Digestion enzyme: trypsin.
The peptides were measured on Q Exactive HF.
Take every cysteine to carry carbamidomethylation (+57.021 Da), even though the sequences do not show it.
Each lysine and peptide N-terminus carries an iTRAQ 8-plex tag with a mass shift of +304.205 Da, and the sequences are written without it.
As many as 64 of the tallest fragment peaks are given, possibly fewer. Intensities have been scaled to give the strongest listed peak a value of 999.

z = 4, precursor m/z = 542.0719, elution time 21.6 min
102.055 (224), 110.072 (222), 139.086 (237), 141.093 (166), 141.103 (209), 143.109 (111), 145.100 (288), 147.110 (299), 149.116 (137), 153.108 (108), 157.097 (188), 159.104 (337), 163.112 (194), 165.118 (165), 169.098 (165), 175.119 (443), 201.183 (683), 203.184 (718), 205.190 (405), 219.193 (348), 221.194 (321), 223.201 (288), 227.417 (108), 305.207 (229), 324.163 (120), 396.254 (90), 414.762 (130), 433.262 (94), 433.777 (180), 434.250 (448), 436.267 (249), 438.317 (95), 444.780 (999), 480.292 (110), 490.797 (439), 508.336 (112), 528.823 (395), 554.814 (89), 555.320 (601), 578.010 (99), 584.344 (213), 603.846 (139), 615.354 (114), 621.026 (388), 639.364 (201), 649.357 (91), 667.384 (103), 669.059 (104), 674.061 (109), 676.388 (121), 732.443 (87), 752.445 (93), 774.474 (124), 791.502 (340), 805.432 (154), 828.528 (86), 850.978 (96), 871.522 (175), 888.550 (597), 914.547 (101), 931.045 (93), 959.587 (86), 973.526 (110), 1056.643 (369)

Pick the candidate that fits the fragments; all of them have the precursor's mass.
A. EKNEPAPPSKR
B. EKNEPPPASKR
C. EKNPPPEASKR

Candidate A, EKNEPAPPSKR. Matching the b and y ions to the spectrum gives 16 for A, 11 for B and 5 for C.

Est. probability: 99%
What each peak is: y5 2+ (444.78); b4 2+ (555.32); y5 (888.55); b1 (434.25); y1 (175.12); b3 2+ (490.80); y7 2+ (528.82); y7 (1056.64); y4 (791.50); y5-NH3 2+ (436.27); immonium E (102.06); y8-H2O 2+ (584.34); int PA-CO (141.10); b6 2+ (639.36); b2 2+ (433.78); y5-NH3 (871.52); int PA (169.10); b5 2+ (603.85); y4-NH3 (774.47); int KNE (676.39); y6 2+ (480.29); y10 3+ (578.01); y4 2+ (396.25); y6 (959.59)